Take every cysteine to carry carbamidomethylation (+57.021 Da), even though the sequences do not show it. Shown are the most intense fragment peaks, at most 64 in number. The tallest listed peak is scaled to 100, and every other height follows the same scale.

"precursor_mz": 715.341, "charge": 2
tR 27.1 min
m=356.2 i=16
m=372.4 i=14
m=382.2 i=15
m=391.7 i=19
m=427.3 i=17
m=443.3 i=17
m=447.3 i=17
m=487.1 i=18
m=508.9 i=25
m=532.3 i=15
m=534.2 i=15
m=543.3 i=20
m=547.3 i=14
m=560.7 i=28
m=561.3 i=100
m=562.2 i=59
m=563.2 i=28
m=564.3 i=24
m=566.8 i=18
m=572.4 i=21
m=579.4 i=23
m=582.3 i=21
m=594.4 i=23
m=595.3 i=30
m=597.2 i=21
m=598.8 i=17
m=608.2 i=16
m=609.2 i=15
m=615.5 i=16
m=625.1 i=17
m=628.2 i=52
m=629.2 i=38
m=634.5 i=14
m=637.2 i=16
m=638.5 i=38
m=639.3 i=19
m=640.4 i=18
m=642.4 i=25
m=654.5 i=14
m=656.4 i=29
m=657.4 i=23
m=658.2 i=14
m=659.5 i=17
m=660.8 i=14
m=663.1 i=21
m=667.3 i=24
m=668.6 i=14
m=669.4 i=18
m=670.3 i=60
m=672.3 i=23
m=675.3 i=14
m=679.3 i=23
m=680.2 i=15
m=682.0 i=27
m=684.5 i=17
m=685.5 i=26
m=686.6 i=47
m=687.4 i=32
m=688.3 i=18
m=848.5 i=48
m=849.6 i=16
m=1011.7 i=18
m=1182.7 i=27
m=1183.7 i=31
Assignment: SCGNYYLEAKPK (very high)
Modified residues: only the fixed ones
Theoretical neutral mass: 1428.6708 Da
Explained intensity: 13%
Protein match: 60S ribosomal protein L7 (TCDM_01378, V5DR72)
Measured neutral mass: 1428.667 Da
Peak identities: y3 at 372.4, y4 at 443.3, y5 at 572.4, b5 at 582.3, y6 at 685.5, y7 at 848.5, y7 13C at 849.6, y8 at 1011.7, y10 at 1182.7

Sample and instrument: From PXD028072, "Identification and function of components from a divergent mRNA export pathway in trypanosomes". Material from Trypanosoma cruzi Dm28c was analysed. Sample details: strain: Dm28c; genotype: wild type. Proteins were subjected to digestion with trypsin. For these measurements the instrument was LTQ Orbitrap XL ETD. Low-resolution MS/MS; allow 0.5 m/z on fragment masses.